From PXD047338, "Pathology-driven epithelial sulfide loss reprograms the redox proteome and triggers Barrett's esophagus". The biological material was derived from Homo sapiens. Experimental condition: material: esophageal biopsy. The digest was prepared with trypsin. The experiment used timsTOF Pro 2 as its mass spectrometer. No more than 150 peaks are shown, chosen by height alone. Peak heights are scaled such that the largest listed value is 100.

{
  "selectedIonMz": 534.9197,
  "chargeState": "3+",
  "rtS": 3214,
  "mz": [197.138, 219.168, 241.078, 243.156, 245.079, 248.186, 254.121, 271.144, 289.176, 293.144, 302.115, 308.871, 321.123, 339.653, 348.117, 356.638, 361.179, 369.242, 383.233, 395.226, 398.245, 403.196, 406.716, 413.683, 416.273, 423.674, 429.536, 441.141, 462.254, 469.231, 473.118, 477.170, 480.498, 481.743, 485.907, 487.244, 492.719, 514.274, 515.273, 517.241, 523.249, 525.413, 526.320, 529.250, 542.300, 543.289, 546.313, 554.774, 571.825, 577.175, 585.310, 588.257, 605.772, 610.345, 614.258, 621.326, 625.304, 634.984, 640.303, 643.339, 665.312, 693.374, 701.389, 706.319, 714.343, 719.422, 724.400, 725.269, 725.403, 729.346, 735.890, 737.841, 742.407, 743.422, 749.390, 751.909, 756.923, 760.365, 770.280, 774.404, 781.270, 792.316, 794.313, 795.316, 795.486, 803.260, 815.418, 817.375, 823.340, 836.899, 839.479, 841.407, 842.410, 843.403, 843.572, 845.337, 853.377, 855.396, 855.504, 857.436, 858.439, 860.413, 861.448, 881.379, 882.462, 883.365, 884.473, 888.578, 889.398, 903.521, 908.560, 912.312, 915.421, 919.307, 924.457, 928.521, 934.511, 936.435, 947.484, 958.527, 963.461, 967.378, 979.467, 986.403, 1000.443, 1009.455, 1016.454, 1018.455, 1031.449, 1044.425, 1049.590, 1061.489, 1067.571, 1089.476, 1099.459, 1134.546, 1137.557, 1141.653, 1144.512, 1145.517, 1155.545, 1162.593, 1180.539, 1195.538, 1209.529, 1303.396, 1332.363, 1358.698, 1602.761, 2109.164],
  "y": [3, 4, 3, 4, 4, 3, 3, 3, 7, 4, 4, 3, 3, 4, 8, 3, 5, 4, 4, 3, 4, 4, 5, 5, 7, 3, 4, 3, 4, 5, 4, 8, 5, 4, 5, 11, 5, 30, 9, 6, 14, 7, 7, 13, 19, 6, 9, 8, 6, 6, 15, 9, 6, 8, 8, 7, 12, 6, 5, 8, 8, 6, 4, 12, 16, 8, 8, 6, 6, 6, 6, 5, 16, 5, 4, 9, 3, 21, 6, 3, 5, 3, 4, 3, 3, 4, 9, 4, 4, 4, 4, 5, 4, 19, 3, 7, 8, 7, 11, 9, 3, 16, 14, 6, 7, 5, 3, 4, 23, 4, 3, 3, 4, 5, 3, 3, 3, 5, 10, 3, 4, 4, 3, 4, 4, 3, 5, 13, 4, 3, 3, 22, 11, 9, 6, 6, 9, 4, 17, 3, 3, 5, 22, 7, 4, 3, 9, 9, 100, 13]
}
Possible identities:
- NRKDAEEW(+31.99)FFTK 40%
Peak annotations:
m/z 1602.76: precursor
m/z 514.27: b4
m/z 889.40: y6
m/z 760.37: y5
m/z 542.30: y4
m/z 843.40: b7
m/z 714.34: b6
m/z 585.31: b5
m/z 529.25: precursor-NH3+++
m/z 1018.46: y7
m/z 515.27: b4 isotope
m/z 1089.48: y8
m/z 614.26: internal W(+31.99)FFT
m/z 413.68: b7-NH3++
m/z 243.16: a2
m/z 1000.44: y7-H2O
m/z 395.23: y3
m/z 254.12: b2-NH3
m/z 1044.43: b8-NH3